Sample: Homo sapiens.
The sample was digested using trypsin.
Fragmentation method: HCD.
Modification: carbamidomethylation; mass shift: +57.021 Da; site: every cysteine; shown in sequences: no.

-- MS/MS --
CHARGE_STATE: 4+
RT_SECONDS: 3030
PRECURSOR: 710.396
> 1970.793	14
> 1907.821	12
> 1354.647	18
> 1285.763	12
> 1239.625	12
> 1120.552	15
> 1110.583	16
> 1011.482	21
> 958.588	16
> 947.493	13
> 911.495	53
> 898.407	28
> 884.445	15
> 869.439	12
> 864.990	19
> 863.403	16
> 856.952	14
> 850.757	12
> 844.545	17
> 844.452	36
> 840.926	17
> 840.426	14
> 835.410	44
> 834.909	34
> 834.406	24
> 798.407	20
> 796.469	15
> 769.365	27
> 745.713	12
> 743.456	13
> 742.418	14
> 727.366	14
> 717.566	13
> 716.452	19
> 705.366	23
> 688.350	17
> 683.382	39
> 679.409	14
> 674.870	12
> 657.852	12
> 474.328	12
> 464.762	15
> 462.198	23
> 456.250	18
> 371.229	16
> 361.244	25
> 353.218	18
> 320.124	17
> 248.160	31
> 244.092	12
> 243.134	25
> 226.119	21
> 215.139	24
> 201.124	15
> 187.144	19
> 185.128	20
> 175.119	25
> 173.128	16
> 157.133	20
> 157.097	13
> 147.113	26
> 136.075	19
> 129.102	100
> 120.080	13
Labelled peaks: y1 +K = 147.113, y2 +T = 248.160, y3 +L = 361.244, y4 +L = 474.328, y6 +EL = 716.452, y7 +K = 844.545, y8 +N = 958.588, y11 +DVL = 1285.763, y15++ = 864.990, b2 +IA = 185.128, b6 = 683.382, b7 +L = 796.469, b8 +D = 911.495, b8++ = 456.250, b10 +QA = 1110.583, b11 +E = 1239.625, b12 +D = 1354.647, b15++ +KAD = 834.909, b16++ +V = 884.445, y1-H2O = 129.102, a2 = 157.133, int. KEL-H2O = 353.218, int. KEL = 371.229, b15++ M+1 = 835.410
Candidates:
#1 IALRNDLDQAEDKADVLNKELLLTK (confidence 99%)
Elemental formula: C123H212N34O42; Monoisotopic mass: 2837.5498 Da; Intensity explained: 47%; Source protein: Rab GTPase-activating protein 1-like, isoform 10 (RABGAP1L, B7ZAP0); Residues: 42-66; Species: Homo sapiens